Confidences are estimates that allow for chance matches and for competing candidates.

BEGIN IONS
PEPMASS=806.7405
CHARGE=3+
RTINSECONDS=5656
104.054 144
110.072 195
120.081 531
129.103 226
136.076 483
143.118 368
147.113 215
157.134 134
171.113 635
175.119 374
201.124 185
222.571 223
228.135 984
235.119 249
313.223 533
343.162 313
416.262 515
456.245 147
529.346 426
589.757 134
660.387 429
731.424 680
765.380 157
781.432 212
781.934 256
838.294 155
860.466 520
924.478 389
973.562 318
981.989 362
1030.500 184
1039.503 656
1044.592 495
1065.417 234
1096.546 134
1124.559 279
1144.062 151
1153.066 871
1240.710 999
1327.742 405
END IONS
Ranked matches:
1. IGGLDDGDNPHSPVALEAMLGLAR | 99%
Mods: none
Chemical formula: C103H168N30O35S
Mass error: -0.5 ppm
Intensity explained: 76%
Cleavages seen: 17 of 23
Measured neutral mass: 2417.200 Da
Stretches of unproven order: G7-N9, P10-H11, P13-V14, A15-L16, L22-A23
Fragment assignments:
y12: 1240.710
b3: 228.135
y23²⁺: 1153.066
y7: 731.424
y20²⁺: 1039.503
b2: 171.113
y8: 860.466
y4: 416.262
y10: 1044.592
y6: 660.387
y5: 529.346
y13: 1327.742
y18²⁺: 924.478
y1: 175.119
a2: 143.118
y19²⁺: 981.989
int GGLD: 343.162
y22²⁺: 1124.559
y15²⁺+i: 781.934
int PH: 235.119
y15²⁺: 781.432
imm(H): 110.072
b21²⁺: 1030.500
y23-H2O²⁺: 1144.062
b5: 456.245
imm(M): 104.054
b12²⁺: 589.757

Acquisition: The sample comes from Homo sapiens. The sample: material: kidney tissue; method: LC-MS/MS, Q Exactive HF. Fragmentation used: HCD.